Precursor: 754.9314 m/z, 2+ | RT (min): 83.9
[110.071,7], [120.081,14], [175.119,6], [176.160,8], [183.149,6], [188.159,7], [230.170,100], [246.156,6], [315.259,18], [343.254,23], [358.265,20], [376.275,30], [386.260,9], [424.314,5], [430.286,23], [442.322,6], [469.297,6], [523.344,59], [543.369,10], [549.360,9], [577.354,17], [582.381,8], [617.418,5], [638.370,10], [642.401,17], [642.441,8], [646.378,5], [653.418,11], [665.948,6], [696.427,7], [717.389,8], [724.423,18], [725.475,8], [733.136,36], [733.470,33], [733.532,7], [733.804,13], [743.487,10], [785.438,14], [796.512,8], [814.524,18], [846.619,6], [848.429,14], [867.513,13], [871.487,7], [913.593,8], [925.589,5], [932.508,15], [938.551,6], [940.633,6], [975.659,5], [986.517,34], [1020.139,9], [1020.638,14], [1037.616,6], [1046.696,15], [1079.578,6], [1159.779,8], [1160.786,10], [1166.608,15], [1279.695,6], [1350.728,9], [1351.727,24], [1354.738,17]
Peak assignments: y1+ +K[TMT6plex] (376.28) | y2+ +F (523.34) | y3+ +D (638.37) | y4+ +F (785.44) | y5+ +F (932.51) | y6+ +F (1079.58) | y7+ +S (1166.61) | b1+ +[TMT6plex]-L (343.25) | b2+ +S (430.29) | b3+ +F (577.35) | b4+ +F (724.42) | b5+ +F (871.49) | b6+ +D (986.52) | y1-H2O+ (358.27) | a1+ (315.26) | a3+ (549.36) | a4+ (696.43) | imm. F (120.08) | tag ion (230.17)
Possible sequences: {"[TMT6plex]-LSFFFDFK[TMT6plex]": "almost certain"}
PTMs: a TMT 6/10/11-plex tag on the N-terminus and a TMT 6/10/11-plex tag on K8
Theoretical neutral mass: 1507.8481 Da
Precursor error: +0.1 ppm
Matched intensity: 49%
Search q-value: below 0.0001
From protein: Fatty acid synthase (Fasn, P19096)
Protein's organism: Mus musculus
Observed mass: 1507.848 Da

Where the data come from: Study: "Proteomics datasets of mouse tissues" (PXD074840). Sampled organism(s): Mus musculus. Sample details: strain: C57BL/6N; sex: male and female mixed in TMT set. The protease here was trypsin. Mass spectrometer: Orbitrap Exploris 240. Fragmentation method: HCD.